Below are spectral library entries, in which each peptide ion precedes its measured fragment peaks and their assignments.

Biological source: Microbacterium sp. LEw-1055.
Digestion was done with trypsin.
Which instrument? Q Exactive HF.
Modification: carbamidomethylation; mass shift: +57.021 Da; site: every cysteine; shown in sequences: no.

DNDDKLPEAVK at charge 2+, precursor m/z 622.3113
m_z: 701.316 | abundance: 12 | ion: b6
m_z: 656.403 | abundance: 20 | ion: y6
m_z: 543.314 | abundance: 70 | ion: y5
m_z: 397.207 | abundance: 14 | ion: int PEAV
m_z: 317.218 | abundance: 16 | ion: y3
m_z: 298.140 | abundance: 41 | ion: int PEA
m_z: 246.182 | abundance: 17 | ion: y2
m_z: 230.076 | abundance: 23 | ion: b2
m_z: 216.098 | abundance: 17
m_z: 147.113 | abundance: 81 | ion: y1
m_z: 130.086 | abundance: 65 | ion: y1-NH3
m_z: 129.103 | abundance: 100 | ion: y1-H2O
Assignment confidence: confident

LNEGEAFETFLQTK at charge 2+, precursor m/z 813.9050
m_z: 1399.670 | abundance: 10 | ion: y12
m_z: 1270.624 | abundance: 33 | ion: y11
m_z: 1213.615 | abundance: 8 | ion: y10
m_z: 1084.567 | abundance: 49 | ion: y9
m_z: 1013.528 | abundance: 38 | ion: y8
m_z: 866.463 | abundance: 27 | ion: y7
m_z: 849.439 | abundance: 7 | ion: y7-NH3
m_z: 826.883 | abundance: 7
m_z: 737.424 | abundance: 39 | ion: y6
m_z: 636.368 | abundance: 20 | ion: y5
m_z: 489.299 | abundance: 37 | ion: y4
m_z: 430.158 | abundance: 8 | ion: int NEGE
m_z: 413.128 | abundance: 10
m_z: 378.165 | abundance: 9 | ion: int FET
m_z: 376.217 | abundance: 37 | ion: y3
m_z: 360.153 | abundance: 8 | ion: int FET-H2O
m_z: 359.193 | abundance: 36 | ion: y3-NH3
m_z: 358.210 | abundance: 28 | ion: y3-H2O
m_z: 357.175 | abundance: 10 | ion: b3
m_z: 340.148 | abundance: 10 | ion: b3-NH3
m_z: 316.116 | abundance: 10 | ion: int EGE
m_z: 301.115 | abundance: 19 | ion: int NEG
m_z: 298.104 | abundance: 20 | ion: int EGE-H2O
m_z: 277.118 | abundance: 7 | ion: int FE
m_z: 266.078 | abundance: 6
m_z: 249.123 | abundance: 11 | ion: int TF
m_z: 248.160 | abundance: 37 | ion: y2
m_z: 244.093 | abundance: 41 | ion: int NE
m_z: 242.151 | abundance: 7 | ion: int LQ
m_z: 230.150 | abundance: 6 | ion: y2-H2O
m_z: 228.135 | abundance: 100 | ion: b2
m_z: 226.083 | abundance: 26 | ion: int NE-H2O
m_z: 216.099 | abundance: 20 | ion: int NE-CO
m_z: 213.087 | abundance: 9
m_z: 211.107 | abundance: 43 | ion: b2-NH3
m_z: 200.140 | abundance: 12 | ion: a2
m_z: 187.072 | abundance: 8 | ion: int EG
m_z: 183.112 | abundance: 55
m_z: 169.061 | abundance: 9 | ion: int EG-H2O
m_z: 147.113 | abundance: 8 | ion: y1
m_z: 129.103 | abundance: 11 | ion: y1-H2O
m_z: 120.081 | abundance: 26 | ion: Imm-F
Assignment confidence: confident

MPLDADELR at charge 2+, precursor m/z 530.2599
m_z: 718.335 | abundance: 34 | ion: y6
m_z: 647.294 | abundance: 7
m_z: 619.315 | abundance: 8
m_z: 618.284 | abundance: 19
m_z: 532.270 | abundance: 21 | ion: y4
m_z: 489.241 | abundance: 20
m_z: 368.196 | abundance: 5
m_z: 360.227 | abundance: 7
m_z: 314.186 | abundance: 49 | ion: a3
m_z: 297.159 | abundance: 24
m_z: 287.100 | abundance: 7
m_z: 256.143 | abundance: 6
m_z: 246.157 | abundance: 22
m_z: 229.097 | abundance: 31 | ion: b2
m_z: 217.081 | abundance: 9
m_z: 213.046 | abundance: 24
m_z: 212.070 | abundance: 53
m_z: 201.103 | abundance: 44 | ion: a2
m_z: 199.071 | abundance: 8
m_z: 197.128 | abundance: 19
m_z: 189.086 | abundance: 15
m_z: 184.076 | abundance: 25
m_z: 175.120 | abundance: 13 | ion: y1
m_z: 174.090 | abundance: 13
m_z: 172.076 | abundance: 100
m_z: 147.113 | abundance: 21
m_z: 144.080 | abundance: 7
m_z: 143.118 | abundance: 17
m_z: 136.076 | abundance: 6
m_z: 130.086 | abundance: 6
m_z: 129.102 | abundance: 20
m_z: 102.055 | abundance: 16 | ion: Imm-E
m_z: 87.056 | abundance: 8
m_z: 86.097 | abundance: 45 | ion: Imm-L/I
m_z: 84.081 | abundance: 23
m_z: 84.045 | abundance: 18 | ion: Imm-E-H2O
Assignment confidence: fairly confident